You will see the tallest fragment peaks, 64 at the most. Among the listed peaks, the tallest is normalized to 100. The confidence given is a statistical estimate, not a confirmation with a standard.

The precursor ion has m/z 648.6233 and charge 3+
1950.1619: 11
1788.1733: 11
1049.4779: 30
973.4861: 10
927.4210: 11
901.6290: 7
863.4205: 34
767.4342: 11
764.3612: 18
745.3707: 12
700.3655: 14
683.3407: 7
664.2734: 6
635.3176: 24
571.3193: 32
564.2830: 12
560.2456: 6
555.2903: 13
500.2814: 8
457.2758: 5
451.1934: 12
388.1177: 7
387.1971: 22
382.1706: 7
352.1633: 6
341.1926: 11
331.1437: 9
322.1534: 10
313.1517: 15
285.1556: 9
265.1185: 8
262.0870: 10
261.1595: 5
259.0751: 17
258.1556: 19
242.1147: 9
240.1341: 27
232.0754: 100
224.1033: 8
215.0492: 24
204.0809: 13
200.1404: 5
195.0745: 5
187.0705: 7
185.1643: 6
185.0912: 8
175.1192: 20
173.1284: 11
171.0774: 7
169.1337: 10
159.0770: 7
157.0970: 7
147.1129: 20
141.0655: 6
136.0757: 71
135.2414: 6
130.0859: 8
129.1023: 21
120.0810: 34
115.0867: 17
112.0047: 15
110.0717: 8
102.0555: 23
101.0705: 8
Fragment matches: y1 at 175.1192, y2 at 322.1534, y3 at 451.1934, y4 at 564.2830, y5 at 635.3176, y6 at 764.3612, y7 at 927.4210, b2 at 232.0754, b3 at 331.1437, y2-CH4SO at 258.1556, y3-CH4SO at 387.1971, y4-CH4SO at 500.2814, y5-CH4SO at 571.3193, y6-CH4SO at 700.3655, y7-CH4SO at 863.4205, a2 at 204.0809, int PSG-H2O at 224.1033, int PSG at 242.1147, int PSGA at 313.1517, Imm-E at 102.0555, Imm-Y at 136.0757
Candidate: AC[Carbamidomethyl]VPSGASTGEYEALEM[Oxidation]R
Confidence: secure, 99%
Elemental formula: C79H126N22O31S2
Calculated monoisotopic mass: 1942.8401 Da
Precursor error: +4.1 ppm
Explained intensity: 51%
Backbone bonds with an ion: 9 of 17
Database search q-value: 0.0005
Neutral mass: 1942.848 Da
Order taken from the database: A1-C2, P4-E11

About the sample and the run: The protein sample was treated with trypsin for digestion. Acquisition instrument: Q Exactive.